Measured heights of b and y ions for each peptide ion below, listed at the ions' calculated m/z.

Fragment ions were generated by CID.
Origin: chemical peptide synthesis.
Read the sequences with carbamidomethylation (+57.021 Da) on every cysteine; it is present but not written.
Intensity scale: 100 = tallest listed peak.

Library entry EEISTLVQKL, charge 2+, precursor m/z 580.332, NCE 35
259.092 18 b2
260.197 53 y2
372.177 12 b3
388.255 61 y3
394.747 2 y7++
451.289 19 y8++
459.209 4 b4
487.324 100 y4
514.785 28 b9++
515.811 12 y9++
560.256 3 b5
600.408 38 y5
673.340 17 b6
701.456 34 y6
772.409 20 b7
788.488 80 y7
900.467 31 b8
901.572 42 y8
1028.562 7 b9

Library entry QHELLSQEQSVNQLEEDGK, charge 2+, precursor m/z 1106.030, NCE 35
319.161 6 y3
448.204 18 y4
559.770 6 y10++
577.246 31 y5
590.783 4 b10++
621.336 22 b5
690.330 27 y6
708.367 6 b6
752.350 6 y13++
761.368 4 b13++
795.866 2 y14++
818.389 16 y7
836.426 2 b7
852.408 4 y15++
932.432 84 y8
965.469 6 b8
973.471 14 y17++
1004.466 31 b17++
1031.500 22 y9
1032.977 10 b18++
1042.000 57 y18++
1093.527 4 b9
1118.532 41 y10
1180.559 4 b10
1246.591 37 y11
1279.628 12 b11
1375.634 45 y12
1503.692 39 y13
1521.729 6 b13
1590.724 100 y14
1634.813 4 b14
1703.808 33 y15
1763.856 2 b15
1816.892 14 y16
1892.898 2 b16
1945.935 12 y17

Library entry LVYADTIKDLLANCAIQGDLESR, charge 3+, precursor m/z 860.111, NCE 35
262.151 7 y2
376.223 1 b3
391.194 10 y3
402.696 1 y7++
447.260 1 b4
459.238 7 y8++
504.278 13 y4
566.816 4 b10++
574.772 4 y10++
619.305 14 y5
623.358 16 b11++
631.793 16 y11++
658.877 14 b12++
663.335 4 b6
667.312 12 y12++
676.326 100 y6
715.898 13 b13++
723.854 10 y13++
776.419 12 b7
795.913 48 b14++
804.385 81 y7
831.432 41 b15++
887.974 32 b16++
901.957 6 y16++
904.514 3 b8
917.469 39 y8
952.003 48 b17++
958.499 3 y17++
980.514 17 b18++
988.506 30 y9
1009.023 3 y18++
1019.541 7 b9
1038.027 12 b19++
1066.536 7 y19++
1094.570 13 b20++
1102.055 7 y20++
1132.625 17 b10
1148.536 10 y10
1159.091 41 b21++
1183.586 28 y21++
1202.607 9 b22++
1233.121 1 y22++
1245.709 28 b11
1262.579 9 y11
1316.746 26 b12
1333.616 7 y12
1430.789 6 b13
1590.820 1 b14
1661.857 3 b15
1774.941 3 b16

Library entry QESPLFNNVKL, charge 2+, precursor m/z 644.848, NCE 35
258.108 22 b2
260.197 44 y2
345.140 17 b3
359.265 6 y3
473.308 100 y4
516.298 33 y9++
579.301 22 b10++
587.351 72 y5
702.346 6 b6
734.420 56 y6
944.556 50 y8
1029.500 17 b9
1031.588 44 y9

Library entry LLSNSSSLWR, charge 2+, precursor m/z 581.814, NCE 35
175.119 3 y1
227.175 19 b2
314.207 5 b3
361.198 11 y2
428.250 5 b4
468.730 18 y8++
474.282 5 y3
515.282 7 b5
525.272 11 y9++
561.314 17 y4
602.314 2 b6
648.346 20 y5
689.346 2 b7
735.378 21 y6
802.430 3 b8
849.421 16 y7
936.453 100 y8
988.510 4 b9
1049.537 2 y9

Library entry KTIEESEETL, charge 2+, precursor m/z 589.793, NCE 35
230.150 2 b2
233.150 23 y2
343.234 7 b3
344.679 6 b6++
362.192 6 y3
472.277 17 b4
473.722 11 b8++
491.235 5 y4
524.246 100 b9++
578.267 13 y5
601.319 27 b5
688.351 11 b6
707.309 12 y6
817.394 20 b7
836.352 11 y7
946.436 72 b8
949.436 3 y8
1047.484 58 b9
1050.484 1 y9

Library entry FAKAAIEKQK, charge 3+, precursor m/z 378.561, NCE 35
147.113 8 y1
202.137 3 y3++
219.113 12 b2
245.145 2 b5++
266.658 3 y4++
275.171 7 y2
301.687 4 b6++
323.200 9 y5++
347.208 4 b3
358.719 12 y6++
366.208 16 b7++
394.237 26 y7++
403.266 16 y3
418.245 7 b4
430.255 3 b8++
458.285 66 y8++
489.282 26 b5
494.285 100 b9++
532.309 34 y4
602.366 9 b6
645.393 4 y5
716.430 3 y6
731.409 4 b7
787.467 10 y7
859.504 3 b8

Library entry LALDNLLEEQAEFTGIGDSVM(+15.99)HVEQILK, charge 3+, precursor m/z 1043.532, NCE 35
413.239 2 b4
527.282 4 b5
600.326 4 y10++
630.382 3 y5
640.366 9 b6
686.350 6 y12++
729.451 1 y6
742.893 2 y13++
753.451 6 b7
771.403 7 y14++
821.927 5 y15++
866.509 3 y7
882.493 5 b8
895.461 15 y16++
959.983 17 y17++
995.501 21 y18++
1011.536 6 b9
1013.545 3 y8
1059.530 7 y19++
1112.613 2 y9
1124.052 50 y20++
1139.594 3 b10
1188.573 92 y21++
1199.645 4 y10
1200.573 4 b22++
1210.631 4 b11
1245.115 100 y22++
1250.107 3 b23++
1301.657 26 y23++
1314.672 1 y11
1339.674 3 b12
1358.679 20 y24++
1371.694 4 y12
1378.658 2 b25++
1416.192 32 y25++
1435.200 4 b26++
1472.734 10 y26++
1486.742 1 b13
1491.742 2 b27++
1541.799 2 y14
1587.790 2 b14
1642.847 1 y15

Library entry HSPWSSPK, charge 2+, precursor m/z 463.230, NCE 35
225.098 47 b2
244.166 9 y2
331.198 2 y3
394.701 3 y7++
418.230 2 y4
508.230 2 b4
604.309 2 y5
682.294 3 b6
701.362 100 y6
779.347 2 b7
788.394 32 y7

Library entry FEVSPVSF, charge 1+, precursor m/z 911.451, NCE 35
277.118 2 b2
376.187 4 b3
449.239 100 y4
463.219 9 b4
536.271 34 y5
560.271 11 b5
635.340 18 y6
659.340 56 b6
746.372 58 b7
764.383 5 y7